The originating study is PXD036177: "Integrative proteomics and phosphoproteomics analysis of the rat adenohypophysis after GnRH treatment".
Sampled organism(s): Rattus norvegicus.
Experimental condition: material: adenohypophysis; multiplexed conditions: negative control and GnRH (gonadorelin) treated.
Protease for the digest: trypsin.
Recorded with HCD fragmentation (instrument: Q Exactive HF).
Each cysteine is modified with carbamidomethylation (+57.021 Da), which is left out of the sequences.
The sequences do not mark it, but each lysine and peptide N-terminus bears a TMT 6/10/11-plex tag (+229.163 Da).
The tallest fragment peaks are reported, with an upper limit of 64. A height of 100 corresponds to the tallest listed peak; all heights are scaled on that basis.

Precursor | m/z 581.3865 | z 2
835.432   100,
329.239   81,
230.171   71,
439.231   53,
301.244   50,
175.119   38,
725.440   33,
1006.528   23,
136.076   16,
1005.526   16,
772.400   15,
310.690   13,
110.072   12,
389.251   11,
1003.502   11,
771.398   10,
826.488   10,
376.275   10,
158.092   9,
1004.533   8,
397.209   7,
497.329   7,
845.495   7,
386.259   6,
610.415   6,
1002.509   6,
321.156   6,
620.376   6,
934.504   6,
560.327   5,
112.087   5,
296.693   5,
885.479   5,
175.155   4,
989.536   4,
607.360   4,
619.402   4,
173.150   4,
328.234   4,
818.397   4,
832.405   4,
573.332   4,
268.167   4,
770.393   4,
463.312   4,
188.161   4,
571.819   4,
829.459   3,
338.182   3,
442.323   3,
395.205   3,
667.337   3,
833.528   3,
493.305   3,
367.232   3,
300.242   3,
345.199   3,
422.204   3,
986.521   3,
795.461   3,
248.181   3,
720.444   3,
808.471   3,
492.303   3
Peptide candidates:
1. VLISSGK: 0.75
2. VLLSSGK: 0.20
Explained peaks under the best match:
- 230.17: cleaved tag
- 301.24: a1
- 329.24: b1
- 376.28: y1
- 442.32: b2
- 607.36: y4
- 720.44: y5
- 833.53: y6